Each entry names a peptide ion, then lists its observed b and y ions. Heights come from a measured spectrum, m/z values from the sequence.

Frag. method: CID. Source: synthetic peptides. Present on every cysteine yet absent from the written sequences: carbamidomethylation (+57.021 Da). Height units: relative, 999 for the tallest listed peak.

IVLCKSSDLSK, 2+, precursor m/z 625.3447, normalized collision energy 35
213.1598 117 b2
234.1448 62 y2
275.1476 7 y5^2+
326.2438 36 b3
347.2289 210 y3
351.2044 2 b6^2+
382.7111 6 y7^2+
452.2339 3 b8^2+
462.2558 24 y4
462.7264 160 y8^2+
486.2745 36 b4
508.7759 5 b9^2+
519.2684 999 y9^2+
549.2878 54 y5
552.2919 13 b10^2+
568.8026 286 y10^2+
614.3694 82 b5
636.3199 269 y6
701.4014 35 b6
764.4149 299 y7
788.4335 12 b7
903.4604 246 b8
924.4455 337 y8
1016.5445 61 b9
1037.5295 485 y9
1103.5765 55 b10
1136.5980 14 y10

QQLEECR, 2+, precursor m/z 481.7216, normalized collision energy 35
175.1190 93 y1
257.1244 5 b2
297.1210 8 y4^2+
335.1496 18 y2
353.6631 19 y5^2+
370.2085 9 b3
464.1922 999 y3
499.2511 7 b4
593.2348 9 y4
628.2937 4 b5
706.3188 6 y5
788.3243 11 b6
834.3774 14 y6

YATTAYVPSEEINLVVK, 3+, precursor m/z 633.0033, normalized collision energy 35
235.1077 40 b2
246.1812 111 y2
336.1554 4 b3
343.2340 37 y6^2+
345.2496 55 y3
407.7553 55 y7^2+
437.2031 24 b4
458.3337 62 y4
472.2766 88 y8^2+
508.2402 35 b5
515.7926 83 y9^2+
564.3190 999 y10^2+
572.3766 217 y5
613.8531 658 y11^2+
671.3035 156 b6
685.4607 165 y6
695.3848 103 y12^2+
730.9034 28 y13^2+
770.3719 109 b7
781.4272 12 y14^2+
814.5033 209 y7
867.4247 144 b8
867.4696 144 y16^2+
943.5459 32 y8
954.4567 17 b9
1030.5779 53 y9
1083.4993 12 b10
1127.6306 115 y10
1212.5419 5 b11

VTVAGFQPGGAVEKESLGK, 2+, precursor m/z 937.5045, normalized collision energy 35
300.1918 3 b3
317.2183 9 y3
371.2289 15 b4
404.2504 58 y4
428.2504 9 b5
480.7717 2 y9^2+
509.2824 3 y10^2+
533.2930 25 y5
575.3188 29 b6
586.3195 76 y12^2+
650.3488 12 y13^2+
661.3879 56 y6
671.3617 1 b14^2+
703.3774 50 b7
723.8830 21 y14^2+
752.3937 84 y15^2+
779.3990 23 b16^2+
787.9123 177 y16^2+
790.4305 57 y7
800.4301 8 b8
837.4465 100 y17^2+
857.4516 6 b9
864.4518 20 b18^2+
889.4989 46 y8
914.4730 14 b10
960.5360 12 y9
985.5101 16 b11
1017.5575 33 y10
1074.5790 49 y11
1171.6317 999 y12
1213.6212 19 b13
1299.6903 77 y13
1341.7162 11 b14
1446.7587 41 y14
1470.7587 48 b15
1503.7802 86 y15
1557.7908 22 b16
1574.8173 24 y16
1670.8748 35 b17
1673.8857 3 y17
1727.8962 7 b18

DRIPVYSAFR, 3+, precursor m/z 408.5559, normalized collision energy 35
175.1190 61 y1
193.1133 1 b3^2+
197.1159 35 y3^2+
240.6319 183 y4^2+
241.6397 380 b4^2+
272.1353 36 b2
291.1739 241 b5^2+
322.1635 999 y5^2+
322.1874 999 y2
371.6978 29 y6^2+
372.7056 313 b6^2+
385.2194 378 b3
393.2245 213 y3
416.2216 211 b7^2+
420.2242 15 y7^2+
451.7402 121 b8^2+
476.7662 23 y8^2+
480.2565 503 y4
482.2722 52 b4
525.2744 26 b9^2+
554.8167 24 y9^2+
581.3406 690 b5
643.3198 356 y5
742.3882 6 y6
744.4039 92 b6
831.4359 3 b7
952.5251 1 y8

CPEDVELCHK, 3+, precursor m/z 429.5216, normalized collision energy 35
147.1128 251 y1
222.6048 19 y3^2+
258.0907 66 b2
279.1469 280 y4^2+
284.1717 68 y2
343.6682 122 y5^2+
387.1333 180 b3
393.2024 999 y6^2+
444.2024 246 y3
450.7158 186 y7^2+
502.1602 390 b4
515.2371 338 y8^2+
557.2864 424 y4
563.7635 775 y9^2+
570.7261 124 b9^2+
601.2286 198 b5
686.3290 147 y5
730.2712 177 b6
785.3975 13 y6
843.3553 18 b7
900.4244 20 y7
1003.3859 6 b8
1029.4669 2 y8

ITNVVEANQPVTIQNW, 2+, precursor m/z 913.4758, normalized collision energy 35
319.1401 52 y2
329.1819 109 b3
428.2504 39 b4
447.1987 189 y3
527.3188 136 b5
560.2827 74 y4
656.3614 114 b6
661.3304 297 y5
727.3985 195 b7
760.3988 55 y6
841.4414 219 b8
857.4516 999 y7
969.5000 578 b9
985.5101 245 y8
1066.5527 43 b10
1099.5531 206 y9
1165.6212 347 b11
1170.5902 229 y10
1266.6688 202 b12
1299.6328 205 y11
1379.7529 262 b13
1398.7012 93 y12
1497.7697 21 y13
1507.8115 136 b14
1621.8544 21 b15

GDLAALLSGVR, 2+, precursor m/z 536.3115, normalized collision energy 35
173.0557 2 b2
175.1190 122 y1
266.1661 4 y5^2+
274.1874 117 y2
286.1397 91 b3
331.2088 999 y3
357.1768 172 b4
358.2267 24 y7^2+
393.7452 8 y8^2+
418.2408 896 y4
428.2140 301 b5
450.2873 89 y9^2+
531.3250 445 y5
541.2980 63 b6
644.4090 454 y6
654.3821 711 b7
715.4461 391 y7
741.4141 852 b8
786.4832 154 y8
798.4356 79 b9
897.5040 225 b10
899.5673 10 y9

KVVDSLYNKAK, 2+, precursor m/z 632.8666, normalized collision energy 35
218.1499 125 y2
228.1707 74 b2
265.1526 10 b5^2+
312.1792 68 y5^2+
321.6947 5 b6^2+
327.2391 209 b3
346.2449 62 y3
403.2263 74 b7^2+
442.2660 596 b4
460.2478 205 b8^2+
460.2878 205 y4
519.2849 999 y9^2+
524.2953 36 b9^2+
529.2980 129 b5
623.3511 270 y5
642.3821 78 b6
736.4352 98 y6
805.4454 68 b7
823.4672 328 y7
919.4883 48 b8
938.4942 189 y8
1037.5626 300 y9
1047.5834 18 b9
1118.6205 8 b10
1136.6310 33 y10

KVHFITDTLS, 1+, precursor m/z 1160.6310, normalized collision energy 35
365.2296 8 b3
435.2086 1 y4
512.2980 28 b4
536.2562 2 y5
625.3820 99 b5
649.3403 3 y6
726.4297 53 b6
796.4087 15 y7
841.4567 200 b7
933.4677 119 y8
942.5043 240 b8
1032.5360 30 y9
1055.5884 999 b9

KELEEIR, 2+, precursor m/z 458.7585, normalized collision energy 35
175.1190 116 y1
250.6394 1 b4^2+
258.1448 12 b2
273.6477 2 y4^2+
288.2030 999 y2
315.1607 4 b5^2+
330.1898 30 y5^2+
371.2289 15 b3
394.7111 14 y6^2+
417.2456 146 y3
500.2715 28 b4
546.2882 19 y4
629.3141 304 b5
659.3723 13 y5
742.3981 53 b6
788.4149 18 y6

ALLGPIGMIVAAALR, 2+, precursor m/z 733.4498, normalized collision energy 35
288.2030 57 y2
298.2125 31 b3
355.2340 70 b4
359.2401 77 y3
430.2773 199 y4
451.2680 11 y9^2+
452.2867 35 b5
501.3144 190 y5
556.3364 412 y11^2+
565.3708 117 b6
584.8472 495 y12^2+
600.3828 272 y6
622.3923 45 b7
641.3892 999 y13^2+
697.9312 28 y14^2+
713.4669 235 y7
753.4327 84 b8
844.5073 146 y8
866.5168 93 b9
901.5288 468 y9
965.5853 118 b10
1014.6129 34 y10
1036.6223 99 b11
1107.6594 69 b12
1111.6656 422 y11
1168.6871 244 y12
1178.6965 47 b13
1281.7711 36 y13
1291.7806 51 b14